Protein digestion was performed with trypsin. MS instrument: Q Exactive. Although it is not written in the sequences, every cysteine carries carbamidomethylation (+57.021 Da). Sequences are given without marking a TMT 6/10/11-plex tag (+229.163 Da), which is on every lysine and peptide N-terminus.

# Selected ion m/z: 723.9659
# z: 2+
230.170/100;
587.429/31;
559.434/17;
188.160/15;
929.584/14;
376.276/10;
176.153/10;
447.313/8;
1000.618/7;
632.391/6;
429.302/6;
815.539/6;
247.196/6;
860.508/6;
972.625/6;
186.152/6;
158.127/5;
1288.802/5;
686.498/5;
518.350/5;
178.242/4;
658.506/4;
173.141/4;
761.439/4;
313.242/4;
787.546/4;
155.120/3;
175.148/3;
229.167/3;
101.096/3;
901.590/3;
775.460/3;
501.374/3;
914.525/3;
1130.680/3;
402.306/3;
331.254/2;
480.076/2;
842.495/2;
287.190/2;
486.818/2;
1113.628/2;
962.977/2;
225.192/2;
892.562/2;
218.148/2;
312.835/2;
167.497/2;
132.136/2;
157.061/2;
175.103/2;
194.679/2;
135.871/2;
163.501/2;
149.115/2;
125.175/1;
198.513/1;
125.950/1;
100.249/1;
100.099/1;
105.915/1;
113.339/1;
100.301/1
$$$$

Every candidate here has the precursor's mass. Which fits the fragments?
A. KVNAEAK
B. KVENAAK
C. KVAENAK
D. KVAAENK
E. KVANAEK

B fits best. Matched ions (b and y): 7 for A, 11 for B, 7 for C, 5 for D and 5 for E.

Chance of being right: 99%
Annotation: 230.170 intact tag, 376.276 y1+, 429.302 y2-H2O+, 447.313 y2+, 518.350 y3+, 559.434 a1+, 587.429 b1+, 632.391 y4+, 658.506 a2+, 686.498 b2+, 761.439 y5+, 787.546 a3+, 815.539 b3+, 842.495 y6-H2O+, 860.508 y6+, 901.590 a4+, 929.584 b4+, 972.625 a5+, 1000.618 b5+